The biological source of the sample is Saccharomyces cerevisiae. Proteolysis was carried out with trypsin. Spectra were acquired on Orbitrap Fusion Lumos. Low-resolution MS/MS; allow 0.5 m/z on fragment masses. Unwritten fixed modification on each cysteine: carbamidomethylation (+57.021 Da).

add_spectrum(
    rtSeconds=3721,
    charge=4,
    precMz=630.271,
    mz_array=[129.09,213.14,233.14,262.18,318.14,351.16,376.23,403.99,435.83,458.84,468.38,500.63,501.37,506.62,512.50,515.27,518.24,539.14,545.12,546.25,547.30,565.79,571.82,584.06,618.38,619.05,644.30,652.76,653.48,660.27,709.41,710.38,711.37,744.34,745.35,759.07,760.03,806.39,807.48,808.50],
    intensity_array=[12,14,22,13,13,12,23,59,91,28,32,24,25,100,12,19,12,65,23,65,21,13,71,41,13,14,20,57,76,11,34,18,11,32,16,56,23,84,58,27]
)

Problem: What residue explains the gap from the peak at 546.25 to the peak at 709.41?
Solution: Here the gap is 163.16, a match for tyrosine (Y) with its residue mass of 163.06.

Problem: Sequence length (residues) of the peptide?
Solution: Its length is 21 residues.

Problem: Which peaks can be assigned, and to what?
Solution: [(262.18, "y2"), (376.23, "y3"), (546.25, "y5"), (709.41, "y6"), (806.39, "y7"), (403.99, "y7^2"), (501.37, "b5"), (744.34, "b7"), (515.27, "b9^2"), (584.06, "b10^2"), (571.82, "b14^3"), (618.38, "b11-H3PO4^2"), (129.09, "a1 or y1-H2O"), (547.30, "y5+i"), (710.38, "y6+i")]

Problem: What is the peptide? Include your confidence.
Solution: RISSGQDERHS(ph)S(ph)PDPYGINDK
Confidence: 95%

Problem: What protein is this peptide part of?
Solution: U3 small nucleolar RNA-associated protein MPP10 (MPP10, P47083), residues 166 to 186.

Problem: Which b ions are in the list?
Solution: b5, b7, b9, b10 and b14.

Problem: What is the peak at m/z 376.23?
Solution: m/z 376.23, ion y3, the last 3 residues (NDK), charge 1+.